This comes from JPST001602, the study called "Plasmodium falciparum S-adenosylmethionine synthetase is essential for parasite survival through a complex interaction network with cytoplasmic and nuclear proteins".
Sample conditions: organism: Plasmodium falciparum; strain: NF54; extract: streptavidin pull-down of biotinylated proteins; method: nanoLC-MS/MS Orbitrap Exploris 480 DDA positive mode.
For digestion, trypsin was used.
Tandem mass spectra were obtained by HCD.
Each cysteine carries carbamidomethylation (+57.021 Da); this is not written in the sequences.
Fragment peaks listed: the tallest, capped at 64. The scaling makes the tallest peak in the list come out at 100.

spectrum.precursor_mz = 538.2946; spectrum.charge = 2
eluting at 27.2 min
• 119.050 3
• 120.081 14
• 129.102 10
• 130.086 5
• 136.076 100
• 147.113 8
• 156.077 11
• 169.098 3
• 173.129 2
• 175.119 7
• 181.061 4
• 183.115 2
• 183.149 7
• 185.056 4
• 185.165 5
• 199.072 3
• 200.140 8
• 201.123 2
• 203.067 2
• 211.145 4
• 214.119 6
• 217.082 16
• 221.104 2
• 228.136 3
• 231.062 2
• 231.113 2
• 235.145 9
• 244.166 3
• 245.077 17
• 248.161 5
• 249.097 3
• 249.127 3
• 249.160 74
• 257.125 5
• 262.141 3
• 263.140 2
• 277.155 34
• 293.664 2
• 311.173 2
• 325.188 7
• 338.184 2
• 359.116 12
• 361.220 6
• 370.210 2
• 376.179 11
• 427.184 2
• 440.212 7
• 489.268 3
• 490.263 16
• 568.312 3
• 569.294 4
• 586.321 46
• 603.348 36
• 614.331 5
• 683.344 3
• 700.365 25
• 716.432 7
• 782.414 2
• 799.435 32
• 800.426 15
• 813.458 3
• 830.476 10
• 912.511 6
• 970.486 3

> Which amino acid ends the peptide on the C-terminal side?
K = lysine.

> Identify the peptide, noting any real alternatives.
YLVNPLNDK - confident, 99%

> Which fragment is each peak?
129.102 -> y1-H2O; 130.086 -> y1-NH3; 136.076 -> Y immonium; 147.113 -> y1; 183.149 -> int(PL-CO); 200.140 -> int(LN-CO); 211.145 -> int(PL); 214.119 -> int(VN); 228.136 -> int(LN); 249.160 -> a2; 262.141 -> y2; 277.155 -> b2; 293.664 -> y5++; 311.173 -> int(VNP); 325.188 -> int(NPL); 376.179 -> y3; 440.212 -> int(PLND); 489.268 -> y4; 490.263 -> b4; 568.312 -> y5-H2O; 569.294 -> y5-NH3; 586.321 -> y5; 683.344 -> y6-NH3; 700.365 -> y6; 782.414 -> y7-NH3; 799.435 -> y7; 912.511 -> y8